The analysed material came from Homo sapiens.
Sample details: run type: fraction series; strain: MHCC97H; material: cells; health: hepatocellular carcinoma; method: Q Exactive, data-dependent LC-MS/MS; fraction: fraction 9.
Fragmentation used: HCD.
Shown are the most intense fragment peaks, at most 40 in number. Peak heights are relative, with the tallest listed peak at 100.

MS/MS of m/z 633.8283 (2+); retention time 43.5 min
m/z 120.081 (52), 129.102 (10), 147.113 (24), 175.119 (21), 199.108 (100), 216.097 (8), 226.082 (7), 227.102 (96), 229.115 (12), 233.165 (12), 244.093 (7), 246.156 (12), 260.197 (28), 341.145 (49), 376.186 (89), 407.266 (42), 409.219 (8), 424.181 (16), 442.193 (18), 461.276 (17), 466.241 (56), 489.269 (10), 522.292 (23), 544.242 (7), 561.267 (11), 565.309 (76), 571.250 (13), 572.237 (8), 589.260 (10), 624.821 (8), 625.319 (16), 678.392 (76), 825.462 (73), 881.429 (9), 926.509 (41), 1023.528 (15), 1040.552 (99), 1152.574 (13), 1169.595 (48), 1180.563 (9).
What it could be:
#1 PENTFIVGYAR (99%)
PTMs: none
Molecular formula: C58H87N15O17
Precursor error: +1.3 ppm
Share of listed intensity explained: 78%
Measured neutral mass: 1265.642 Da
Ion assignments: 175.119 (y1) | 246.156 (y2) | 409.219 (y3) | 466.241 (y4) | 565.309 (y5) | 678.392 (y6) | 825.462 (y7) | 926.509 (y8) | 1040.552 (y9) | 1169.595 (y10) | 227.102 (b2) | 341.145 (b3) | 442.193 (b4) | 589.260 (b5) | 1023.528 (y9-NH3) | 1152.574 (y10-NH3) | 424.181 (b4-H2O) | 571.250 (b5-H2O) | 572.237 (b5-NH3) | 199.108 (a2) | 561.267 (a5) | 624.821 (parent-H2O++) | 625.319 (parent-NH3++) | 216.097 (int(NT)) | 226.082 (int(EN-H2O)) | 244.093 (int(EN)) | 461.276 (int(TFIV)) | 120.081 (imm. F)